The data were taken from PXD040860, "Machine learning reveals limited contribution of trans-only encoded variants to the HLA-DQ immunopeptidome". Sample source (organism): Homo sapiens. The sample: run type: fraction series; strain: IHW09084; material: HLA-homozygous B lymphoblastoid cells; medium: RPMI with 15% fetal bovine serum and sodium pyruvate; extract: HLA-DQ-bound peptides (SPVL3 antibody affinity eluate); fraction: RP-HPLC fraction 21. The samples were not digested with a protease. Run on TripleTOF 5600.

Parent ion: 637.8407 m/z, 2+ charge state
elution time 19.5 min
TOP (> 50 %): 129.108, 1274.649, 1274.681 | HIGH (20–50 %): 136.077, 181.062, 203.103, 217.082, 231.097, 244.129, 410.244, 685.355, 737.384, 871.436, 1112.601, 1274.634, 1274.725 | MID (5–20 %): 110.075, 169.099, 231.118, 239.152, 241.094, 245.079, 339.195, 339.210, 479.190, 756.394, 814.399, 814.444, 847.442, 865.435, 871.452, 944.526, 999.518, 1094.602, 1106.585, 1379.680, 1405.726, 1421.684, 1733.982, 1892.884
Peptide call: APIQQFADKLSG [high]
Modifications: none
Chemical formula: C57H91N15O18
Theoretical neutral mass: 1273.6667 Da
Mass error: +0.2 ppm
Intensity explained: 26%
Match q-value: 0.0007
Protein match: Copper-transporting ATPase 1 (ATP7A, Q04656)
Position in protein: 928-939
Species: Homo sapiens
Neutral mass: 1273.667 Da
Annotated peaks: 169.10 = b_2 | 410.24 = b_4 | 685.36 = b_6 | 737.38 = y_7 | 756.39 = b_7 | 847.44 = y_8-H2O | 865.44 = y_8 | 871.44 = b_8 | 999.52 = b_9 | 1094.60 = b_10-H2O | 1106.59 = y_10 | 1112.60 = b_10